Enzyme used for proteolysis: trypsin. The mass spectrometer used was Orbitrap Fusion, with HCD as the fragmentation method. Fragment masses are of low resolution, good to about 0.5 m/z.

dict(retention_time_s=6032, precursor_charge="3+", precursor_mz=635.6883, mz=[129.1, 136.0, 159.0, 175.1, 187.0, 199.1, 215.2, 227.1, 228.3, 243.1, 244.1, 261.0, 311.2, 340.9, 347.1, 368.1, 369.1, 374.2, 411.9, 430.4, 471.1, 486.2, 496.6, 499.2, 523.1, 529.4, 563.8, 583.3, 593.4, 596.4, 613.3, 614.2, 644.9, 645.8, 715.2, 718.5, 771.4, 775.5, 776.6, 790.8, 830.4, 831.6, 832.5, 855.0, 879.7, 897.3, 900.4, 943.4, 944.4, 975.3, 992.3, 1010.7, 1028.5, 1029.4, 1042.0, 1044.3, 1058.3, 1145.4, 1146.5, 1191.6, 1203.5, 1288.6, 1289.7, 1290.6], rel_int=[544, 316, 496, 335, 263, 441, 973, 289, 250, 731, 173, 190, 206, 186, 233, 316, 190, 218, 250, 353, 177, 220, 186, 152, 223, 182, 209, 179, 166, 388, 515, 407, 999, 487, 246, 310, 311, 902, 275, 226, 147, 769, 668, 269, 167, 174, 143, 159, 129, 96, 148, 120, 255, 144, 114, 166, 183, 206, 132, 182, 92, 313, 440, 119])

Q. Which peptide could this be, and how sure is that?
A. LELGGFPYEKDLIAAIR
Confidence: 99%

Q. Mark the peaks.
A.
136.0,immonium Y
175.1,y1
215.2,a2
243.1,b2
596.4,y10(2+)
644.9,y11(2+)
718.5,y12(2+)
771.4,y7
775.5,y14(2+)
1028.5,y9
1029.4,y9 isotope
1191.6,y10
1288.6,y11

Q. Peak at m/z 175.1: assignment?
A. m/z 175.1 is y1: the last residue (R), charge 1+.

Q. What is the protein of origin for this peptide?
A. Migration and invasion enhancer 1 (mien1.S, A5D8L6), residues 58 to 74; number of other genes with the same peptide: 1.